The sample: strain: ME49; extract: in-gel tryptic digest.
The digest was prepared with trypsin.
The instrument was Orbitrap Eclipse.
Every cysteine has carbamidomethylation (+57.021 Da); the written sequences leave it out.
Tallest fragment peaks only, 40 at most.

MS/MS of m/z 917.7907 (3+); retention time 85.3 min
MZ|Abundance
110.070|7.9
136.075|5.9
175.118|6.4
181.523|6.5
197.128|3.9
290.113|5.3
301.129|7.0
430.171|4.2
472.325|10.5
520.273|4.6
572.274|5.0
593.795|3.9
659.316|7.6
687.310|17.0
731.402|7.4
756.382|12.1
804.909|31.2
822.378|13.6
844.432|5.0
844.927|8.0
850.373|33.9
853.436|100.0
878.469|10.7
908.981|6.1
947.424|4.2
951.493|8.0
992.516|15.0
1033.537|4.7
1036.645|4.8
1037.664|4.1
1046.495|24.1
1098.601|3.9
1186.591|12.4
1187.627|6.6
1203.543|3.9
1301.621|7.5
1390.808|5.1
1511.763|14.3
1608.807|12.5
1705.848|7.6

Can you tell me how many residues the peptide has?
It contains 25 residues.

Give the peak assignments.
175.12 = y1; 472.33 = y4; 731.40 = y7; 878.47 = y8; 992.52 = y9; 1186.59 = y11; 593.80 = y11++; 1301.62 = y12; 1511.76 = y14; 756.38 = y14++; 1608.81 = y15; 804.91 = y15++; 1705.85 = y16; 853.44 = y16++; 951.49 = y18++; 687.31 = b6; 850.37 = b7; 947.42 = b8; 1046.50 = b9; 572.27 = b10++; 844.43 = y16-H2O++; 844.93 = y16-NH3++; 290.11 = b3-H2O; 659.32 = a6; 822.38 = a7; 197.13 = int(PV); 301.13 = int(HY); 430.17 = int(EHY); 520.27 = int(PPPLD); 110.07 = imm(H); 136.08 = imm(Y)

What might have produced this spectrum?
GSYLEHYPVPPPLDGHNFSGDALLR (0.99)

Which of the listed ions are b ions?
b6, b7, b8, b9 and b10.